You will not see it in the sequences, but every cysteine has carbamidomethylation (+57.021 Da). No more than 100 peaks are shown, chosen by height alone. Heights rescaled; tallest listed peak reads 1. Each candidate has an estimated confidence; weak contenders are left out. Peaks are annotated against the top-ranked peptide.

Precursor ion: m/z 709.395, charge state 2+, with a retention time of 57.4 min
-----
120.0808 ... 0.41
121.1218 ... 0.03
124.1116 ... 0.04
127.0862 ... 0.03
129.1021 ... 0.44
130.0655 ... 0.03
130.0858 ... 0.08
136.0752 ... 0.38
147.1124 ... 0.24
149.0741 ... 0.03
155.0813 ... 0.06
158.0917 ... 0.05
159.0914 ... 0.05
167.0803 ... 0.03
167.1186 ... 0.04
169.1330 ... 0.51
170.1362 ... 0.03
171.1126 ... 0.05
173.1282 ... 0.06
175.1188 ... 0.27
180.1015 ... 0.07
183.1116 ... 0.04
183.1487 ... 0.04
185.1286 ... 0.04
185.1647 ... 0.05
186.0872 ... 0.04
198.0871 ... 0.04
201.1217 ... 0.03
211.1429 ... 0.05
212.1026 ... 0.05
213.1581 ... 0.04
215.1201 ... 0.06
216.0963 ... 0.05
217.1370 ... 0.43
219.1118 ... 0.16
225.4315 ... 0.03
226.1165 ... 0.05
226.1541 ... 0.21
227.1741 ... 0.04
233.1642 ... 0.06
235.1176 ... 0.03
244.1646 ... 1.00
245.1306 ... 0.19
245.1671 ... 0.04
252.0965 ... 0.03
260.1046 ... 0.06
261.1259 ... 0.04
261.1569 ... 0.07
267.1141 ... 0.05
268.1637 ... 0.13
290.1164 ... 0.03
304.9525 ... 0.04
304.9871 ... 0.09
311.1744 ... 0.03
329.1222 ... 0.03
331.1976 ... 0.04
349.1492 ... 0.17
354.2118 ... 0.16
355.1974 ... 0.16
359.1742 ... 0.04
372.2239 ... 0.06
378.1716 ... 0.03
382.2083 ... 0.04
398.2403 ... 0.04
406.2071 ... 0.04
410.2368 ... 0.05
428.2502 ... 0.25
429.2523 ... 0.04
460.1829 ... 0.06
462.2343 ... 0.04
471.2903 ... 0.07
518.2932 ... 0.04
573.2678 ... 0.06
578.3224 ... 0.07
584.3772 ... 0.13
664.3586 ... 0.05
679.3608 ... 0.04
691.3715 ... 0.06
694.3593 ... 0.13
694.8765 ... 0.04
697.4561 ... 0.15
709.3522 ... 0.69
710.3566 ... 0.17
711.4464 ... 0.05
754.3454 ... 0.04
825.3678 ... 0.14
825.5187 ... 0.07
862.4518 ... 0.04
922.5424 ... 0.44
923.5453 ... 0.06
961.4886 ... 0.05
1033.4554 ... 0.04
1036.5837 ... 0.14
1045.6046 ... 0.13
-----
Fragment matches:
244.16: y2
129.10: y1-H2O
217.14: a2
136.08: imm. Y
147.11: y1
226.15: y2-H2O
245.13: b2
349.15: internal QGY
355.20: y3-NH3
354.21: y3-H2O
697.46: y6
584.38: y5
1045.60: y9
130.09: y1-NH3
471.29: y4
825.52: y7
372.22: y3
462.23: internal GYQI
518.29: internal YQII
245.17: y2 iso1
Peptide: LMQGYQIIVQPK (0.99)
Modifications: none
Formula: C65H108N16O17S
Monoisotopic mass: 1416.7799 Da
Share of listed intensity explained: 40%
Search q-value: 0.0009
Observed mass: 1416.775 Da

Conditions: The origin of the sample is Mus musculus. Experimental condition: material: male germ cells; fraction: fraction 5. The protein sample was treated with trypsin for digestion. Acquired on Q Exactive HF with HCD.